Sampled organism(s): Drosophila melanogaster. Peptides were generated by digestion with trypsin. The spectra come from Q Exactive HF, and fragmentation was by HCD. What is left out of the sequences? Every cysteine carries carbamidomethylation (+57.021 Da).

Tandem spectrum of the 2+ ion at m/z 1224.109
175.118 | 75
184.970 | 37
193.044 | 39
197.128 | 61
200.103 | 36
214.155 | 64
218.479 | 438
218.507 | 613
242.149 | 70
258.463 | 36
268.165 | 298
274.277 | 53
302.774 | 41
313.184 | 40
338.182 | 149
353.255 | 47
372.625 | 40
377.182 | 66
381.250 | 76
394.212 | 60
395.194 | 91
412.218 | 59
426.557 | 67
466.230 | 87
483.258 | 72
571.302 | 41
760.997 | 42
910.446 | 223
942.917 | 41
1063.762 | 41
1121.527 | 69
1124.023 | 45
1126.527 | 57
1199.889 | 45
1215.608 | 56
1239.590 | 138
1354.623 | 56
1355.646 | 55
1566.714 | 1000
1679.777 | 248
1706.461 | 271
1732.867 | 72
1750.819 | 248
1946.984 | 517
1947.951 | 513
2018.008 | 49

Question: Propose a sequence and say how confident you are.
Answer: QLSTAPVALPDDLTDLAQMEYR
Probability: 99%

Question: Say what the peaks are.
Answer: 175.118 (y1), 338.182 (y2), 910.446 (y7), 1126.527 (y9), 1239.590 (y10), 1354.623 (y11), 1566.714 (y13), 1679.777 (y14), 1750.819 (y15), 1946.984 (y17), 2018.008 (y18), 242.149 (b2), 412.218 (b4-18), 483.258 (b5-18), 214.155 (a2), 1215.608 (p-17^2+), 197.128 (int(PV)), 200.103 (int(AQ)), 268.165 (int(APV)), 381.250 (int(PVAL))